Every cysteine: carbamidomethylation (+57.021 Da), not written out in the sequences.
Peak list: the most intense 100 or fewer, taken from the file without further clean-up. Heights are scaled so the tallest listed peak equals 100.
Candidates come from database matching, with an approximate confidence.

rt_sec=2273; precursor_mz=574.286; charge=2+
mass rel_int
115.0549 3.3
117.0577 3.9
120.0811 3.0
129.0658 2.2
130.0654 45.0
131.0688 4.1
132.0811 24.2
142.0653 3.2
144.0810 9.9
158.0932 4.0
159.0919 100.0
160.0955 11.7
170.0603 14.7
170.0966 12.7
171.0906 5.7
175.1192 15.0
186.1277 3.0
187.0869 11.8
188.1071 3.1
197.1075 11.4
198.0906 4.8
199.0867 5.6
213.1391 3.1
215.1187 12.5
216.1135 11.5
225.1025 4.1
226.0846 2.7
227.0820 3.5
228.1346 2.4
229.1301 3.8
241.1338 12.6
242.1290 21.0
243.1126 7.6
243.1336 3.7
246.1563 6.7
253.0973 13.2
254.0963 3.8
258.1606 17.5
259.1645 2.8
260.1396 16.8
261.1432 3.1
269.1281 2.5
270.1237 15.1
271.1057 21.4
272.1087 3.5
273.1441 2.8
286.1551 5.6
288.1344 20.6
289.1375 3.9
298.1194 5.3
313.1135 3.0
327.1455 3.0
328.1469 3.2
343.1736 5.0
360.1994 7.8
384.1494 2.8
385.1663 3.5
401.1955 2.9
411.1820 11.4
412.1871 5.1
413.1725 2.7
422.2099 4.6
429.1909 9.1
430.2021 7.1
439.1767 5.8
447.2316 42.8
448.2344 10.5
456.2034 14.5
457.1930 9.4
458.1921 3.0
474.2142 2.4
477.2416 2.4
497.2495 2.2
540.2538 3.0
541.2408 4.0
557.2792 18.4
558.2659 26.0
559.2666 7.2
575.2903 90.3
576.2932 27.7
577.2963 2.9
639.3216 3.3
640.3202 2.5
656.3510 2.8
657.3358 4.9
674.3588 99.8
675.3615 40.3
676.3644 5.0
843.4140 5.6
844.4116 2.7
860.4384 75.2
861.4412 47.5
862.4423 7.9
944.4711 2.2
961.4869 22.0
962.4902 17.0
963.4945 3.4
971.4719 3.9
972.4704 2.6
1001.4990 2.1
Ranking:
1) WTWVQSNAR: 0.99
Modified residues: none
Bonds covered: 7 of 8
From protein: Aryl hydrocarbon receptor (AHR, P35869)
Protein positions: 360-368
Protein's organism: Homo sapiens
Precursor neutral mass: 1146.557 Da
Annotated peaks:
* 175.1192 = y1
* 246.1563 = y2
* 360.1994 = y3
* 447.2316 = y4
* 674.3588 = y6
* 860.4384 = y7
* 961.4869 = y8
* 288.1344 = b2
* 474.2142 = b3
* 158.0932 = y1-NH3
* 229.1301 = y2-NH3
* 343.1736 = y3-NH3
* 430.2021 = y4-NH3
* 557.2792 = y5-H2O
* 558.2659 = y5-NH3
* 656.3510 = y6-H2O
* 657.3358 = y6-NH3
* 843.4140 = y7-NH3
* 422.2099 = y7-NH3++
* 270.1237 = b2-H2O
* 456.2034 = b3-H2O
* 260.1396 = a2
* 228.1346 = internal VQ
* 258.1606 = internal WV-CO
* 286.1551 = internal WV
* 159.0919 = Imm-W
* 160.0955 = Imm-W iso1
* 259.1645 = internal WV-CO iso1
* 261.1432 = a2 iso1
* 289.1375 = b2 iso1
* 448.2344 = y4 iso1
* 559.2666 = y5-NH3 iso1
* 675.3615 = y6 iso1
* 676.3644 = y6 iso2
* 844.4116 = y7-NH3 iso1
* 861.4412 = y7 iso1
* 862.4423 = y7 iso2
* 962.4902 = y8 iso1
* 963.4945 = y8 iso2

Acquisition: Derived from Homo sapiens. Proteins were digested with trypsin. The fragments were produced by HCD.